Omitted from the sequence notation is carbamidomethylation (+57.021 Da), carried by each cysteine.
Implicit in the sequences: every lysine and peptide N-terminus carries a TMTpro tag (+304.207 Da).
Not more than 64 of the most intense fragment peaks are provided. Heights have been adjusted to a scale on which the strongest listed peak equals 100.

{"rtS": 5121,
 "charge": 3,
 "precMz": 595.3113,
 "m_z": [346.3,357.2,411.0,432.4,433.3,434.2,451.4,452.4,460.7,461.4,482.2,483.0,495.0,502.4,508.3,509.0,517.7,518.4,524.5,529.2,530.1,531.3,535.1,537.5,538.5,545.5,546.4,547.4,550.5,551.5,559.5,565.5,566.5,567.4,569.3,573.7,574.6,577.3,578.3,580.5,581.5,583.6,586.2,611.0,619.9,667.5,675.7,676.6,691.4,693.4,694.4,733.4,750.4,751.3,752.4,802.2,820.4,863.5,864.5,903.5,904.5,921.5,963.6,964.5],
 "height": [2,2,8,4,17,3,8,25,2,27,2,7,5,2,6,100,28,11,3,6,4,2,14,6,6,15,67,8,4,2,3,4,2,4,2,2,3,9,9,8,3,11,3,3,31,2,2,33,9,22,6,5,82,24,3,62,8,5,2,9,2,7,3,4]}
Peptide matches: {"SDALETLGFLNHY": "99%"}
PTMs: only the fixed ones
Molecular formula: C75[13C]7H123N17[15N]2O25
Calculated monoisotopic mass: 1782.9113 Da
Bond coverage: 9 of 12
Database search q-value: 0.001
Species: Homo sapiens
Specificity: one end was not made by the enzyme
Assigned peaks:
433.3 y3
693.4 y5
750.4 y6
863.5 y7
432.4 y7 2+
964.5 y8
578.3 b3
691.4 b4
820.4 b5
921.5 b6
461.4 b6 2+
517.7 b7 2+
619.9 b9 2+
676.6 b10 2+
802.2 b12 2+
903.5 b6-H2O
452.4 b6-H2O 2+
509.0 b7-H2O 2+
546.4 b8 2+ or y4
434.2 y3 isotope
694.4 y5 isotope
751.3 y6 isotope
864.5 y7 isotope
904.5 b6-H2O isotope

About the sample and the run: The sample analysed here came from Homo sapiens. Sample conditions: material: retina (macular punch inferior to fovea); mixed in multiplex: post-mortem interval 12 h and 18 h, 7 donors; fraction: high pH fraction 27% acetonitrile. Protein cleavage by trypsin. Which instrument and fragmentation? Orbitrap Eclipse and CID. Fragment tolerance: 0.5 m/z.